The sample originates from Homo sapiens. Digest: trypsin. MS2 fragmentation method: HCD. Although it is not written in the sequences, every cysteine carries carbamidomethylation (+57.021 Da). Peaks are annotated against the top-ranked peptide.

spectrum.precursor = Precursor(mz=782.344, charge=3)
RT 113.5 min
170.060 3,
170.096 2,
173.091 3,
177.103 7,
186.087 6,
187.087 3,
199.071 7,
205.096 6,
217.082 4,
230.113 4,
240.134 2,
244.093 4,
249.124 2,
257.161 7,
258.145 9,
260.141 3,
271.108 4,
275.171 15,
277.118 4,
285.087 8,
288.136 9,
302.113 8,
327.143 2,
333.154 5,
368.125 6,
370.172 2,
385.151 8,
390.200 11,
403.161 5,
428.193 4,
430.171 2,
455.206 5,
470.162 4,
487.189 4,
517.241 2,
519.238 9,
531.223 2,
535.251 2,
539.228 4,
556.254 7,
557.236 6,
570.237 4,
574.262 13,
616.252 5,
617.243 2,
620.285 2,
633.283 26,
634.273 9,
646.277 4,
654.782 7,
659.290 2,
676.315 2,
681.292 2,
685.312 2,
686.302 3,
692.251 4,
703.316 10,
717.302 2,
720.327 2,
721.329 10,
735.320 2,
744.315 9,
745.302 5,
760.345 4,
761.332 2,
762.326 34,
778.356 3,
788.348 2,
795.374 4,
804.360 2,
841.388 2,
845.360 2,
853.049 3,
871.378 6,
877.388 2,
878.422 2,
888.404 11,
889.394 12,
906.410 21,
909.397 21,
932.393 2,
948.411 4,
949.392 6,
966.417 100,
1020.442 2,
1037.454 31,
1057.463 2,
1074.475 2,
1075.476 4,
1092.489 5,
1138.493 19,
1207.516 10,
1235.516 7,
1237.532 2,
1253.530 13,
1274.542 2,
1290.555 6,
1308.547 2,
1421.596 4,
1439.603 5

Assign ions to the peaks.
275.171 (y2+); 390.200 (y3+); 519.238 (y4+); 633.283 (y5+); 762.326 (y6+); 909.397 (y7+); 455.206 (y7++); 966.417 (y8+); 1037.454 (y9+); 1138.493 (y10+); 1253.530 (y11+); 1439.603 (y12+); 288.136 (b2+); 574.262 (b5+); 721.329 (b6+); 778.356 (b7+); 906.410 (b8+); 1092.489 (b9+); 1207.516 (b10+); 257.161 (y2-H2O+); 258.145 (y2-NH3+); 187.087 (y3-NH3++); 616.252 (y5-NH3+); 744.315 (y6-H2O+); 745.302 (y6-NH3+); 948.411 (y8-H2O+); 949.392 (y8-NH3+); 1235.516 (y11-H2O+); 1421.596 (y12-H2O+); 327.143 (b3-H2O+); 428.193 (b4-H2O+); 556.254 (b5-H2O+); 557.236 (b5-NH3+); 703.316 (b6-H2O+); 760.345 (b7-H2O+); 761.332 (b7-NH3+); 888.404 (b8-H2O+); 889.394 (b8-NH3+); 1074.475 (b9-H2O+); 1075.476 (b9-NH3+); 1290.555 (b11-H2O+); 260.141 (a2+); 173.091 (int(TA)); 177.103 (int(FG-CO)); 186.087 (int(GQ)); 199.071 (int(DT-H2O)); 205.096 (int(FG)); 217.082 (int(DT)); 230.113 (int(TQ)); 244.093 (int(EN)); 249.124 (int(FE-CO)); 277.118 (int(FE)); 302.113 (int(WD)); 333.154 (int(QFG)); 385.151 (int(WDT-H2O)); 403.161 (int(WDT)); 430.171 (int(QWD)); 531.223 (int(QWDT))

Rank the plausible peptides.
WTGTQFGQWDTAGFENEDQK (prob. 99%)

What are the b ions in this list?
b2, b5, b6, b7, b8, b9 and b10.

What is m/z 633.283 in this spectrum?
The identity of the m/z 633.283 peak is y5+: the last 5 residues (NEDQK), charge 1+.